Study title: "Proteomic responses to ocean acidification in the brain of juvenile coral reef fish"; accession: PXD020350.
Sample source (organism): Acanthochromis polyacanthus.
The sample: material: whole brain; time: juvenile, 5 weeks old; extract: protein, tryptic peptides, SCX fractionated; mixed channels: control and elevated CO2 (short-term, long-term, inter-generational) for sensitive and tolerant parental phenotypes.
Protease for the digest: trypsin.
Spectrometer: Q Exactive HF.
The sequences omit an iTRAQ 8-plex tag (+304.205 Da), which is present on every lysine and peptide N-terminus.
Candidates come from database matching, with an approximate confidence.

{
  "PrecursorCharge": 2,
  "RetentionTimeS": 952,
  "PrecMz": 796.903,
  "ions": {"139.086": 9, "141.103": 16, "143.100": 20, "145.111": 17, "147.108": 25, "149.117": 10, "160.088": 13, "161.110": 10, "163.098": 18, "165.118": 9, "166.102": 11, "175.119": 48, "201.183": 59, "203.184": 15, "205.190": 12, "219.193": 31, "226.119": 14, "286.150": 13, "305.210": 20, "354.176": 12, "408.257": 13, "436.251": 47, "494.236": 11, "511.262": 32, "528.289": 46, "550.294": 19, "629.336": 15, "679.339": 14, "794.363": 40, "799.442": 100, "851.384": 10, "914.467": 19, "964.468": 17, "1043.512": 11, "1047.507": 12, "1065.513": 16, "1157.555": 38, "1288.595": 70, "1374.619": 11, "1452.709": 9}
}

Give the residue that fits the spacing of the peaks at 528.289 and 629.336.
Observed difference: 101.047. Matching residue: threonine (T). Residue mass: 101.048.

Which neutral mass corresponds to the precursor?
In daltons, 1591.791, from (m/z − 1.00728) × 2.

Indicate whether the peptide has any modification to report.
Negative.

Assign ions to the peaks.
[(175.119, "y1+"), (528.289, "y4+"), (629.336, "y5+"), (799.442, "y7+"), (914.467, "y8+"), (1043.512, "y9+"), (1157.555, "y10+"), (436.251, "b1+"), (550.294, "b2+"), (679.339, "b3+"), (794.363, "b4+"), (851.384, "b5+"), (964.468, "b6+"), (1065.513, "b7+"), (286.150, "y2-NH3+"), (511.262, "y4-NH3+"), (1047.507, "b7-H2O+"), (408.257, "a1+"), (226.119, "int PQ"), (354.176, "int PQQ"), (305.210, "cleaved tag")]

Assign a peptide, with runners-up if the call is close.
1. MNEDGLTPQQR - very high

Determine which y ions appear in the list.
y1, y4, y5, y7, y8, y9 and y10.

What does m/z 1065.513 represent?
The ion b7+ accounts for m/z 1065.513: the first 7 residues (MNEDGLT), charge 1+.